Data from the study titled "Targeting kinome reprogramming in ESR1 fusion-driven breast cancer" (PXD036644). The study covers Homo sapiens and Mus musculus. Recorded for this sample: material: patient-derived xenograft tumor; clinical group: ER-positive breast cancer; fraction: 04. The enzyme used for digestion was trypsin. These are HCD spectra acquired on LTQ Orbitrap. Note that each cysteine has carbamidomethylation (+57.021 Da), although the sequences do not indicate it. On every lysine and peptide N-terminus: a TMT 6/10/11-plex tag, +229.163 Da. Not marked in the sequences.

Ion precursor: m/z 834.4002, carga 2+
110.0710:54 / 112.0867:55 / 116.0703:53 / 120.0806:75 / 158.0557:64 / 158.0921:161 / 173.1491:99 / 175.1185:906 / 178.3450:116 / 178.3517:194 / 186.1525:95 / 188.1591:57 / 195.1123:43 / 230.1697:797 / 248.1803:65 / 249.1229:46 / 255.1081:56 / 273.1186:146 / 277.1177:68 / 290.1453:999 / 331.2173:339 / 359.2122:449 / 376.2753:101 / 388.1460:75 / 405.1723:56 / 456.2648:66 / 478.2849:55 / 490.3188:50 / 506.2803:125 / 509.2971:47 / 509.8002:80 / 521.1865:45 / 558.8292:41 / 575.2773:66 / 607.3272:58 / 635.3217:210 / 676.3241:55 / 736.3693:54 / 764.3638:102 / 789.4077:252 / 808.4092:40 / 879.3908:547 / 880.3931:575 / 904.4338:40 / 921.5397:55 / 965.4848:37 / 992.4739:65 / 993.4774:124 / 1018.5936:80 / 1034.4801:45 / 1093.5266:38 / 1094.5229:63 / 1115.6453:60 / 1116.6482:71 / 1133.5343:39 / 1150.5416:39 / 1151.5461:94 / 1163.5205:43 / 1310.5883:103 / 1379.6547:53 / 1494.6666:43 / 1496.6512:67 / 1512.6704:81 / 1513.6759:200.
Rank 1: EFEEDLTGIDDR, confident, 99%
Mods: only the fixed ones; Molecular formula: C68[13C]4H111N16[15N]O28; Calculated mass: 1666.7889 Da; Precursor error: -1.8 ppm; Share of listed intensity explained: 72%; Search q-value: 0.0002; Precursor neutral mass: 1666.786 Da; Stretches of unproven order: none
Ions assigned:
- imm(R-NH3), 112.0867
- imm(F), 120.0806
- y_1-NH3, 158.0921
- y_1, 175.1185
- whole tag, 230.1697
- internal FE-CO, 249.1229
- y_2-NH3, 273.1186
- internal FE, 277.1177
- y_2, 290.1453
- a_1, 331.2173
- b_1, 359.2122
- y_3-NH3, 388.1460
- y_3, 405.1723
- a_2, 478.2849
- b_2, 506.2803
- internal FEED, 521.1865
- y_5, 575.2773
- a_3, 607.3272
- b_3, 635.3217
- y_6, 676.3241
- a_4, 736.3693
- b_4, 764.3638
- y_7, 789.4077
- b_5, 879.3908
- b_5 M+1, 880.3931
- y_8, 904.4338
- b_6, 992.4739
- b_7, 1093.5266
- b_8, 1150.5416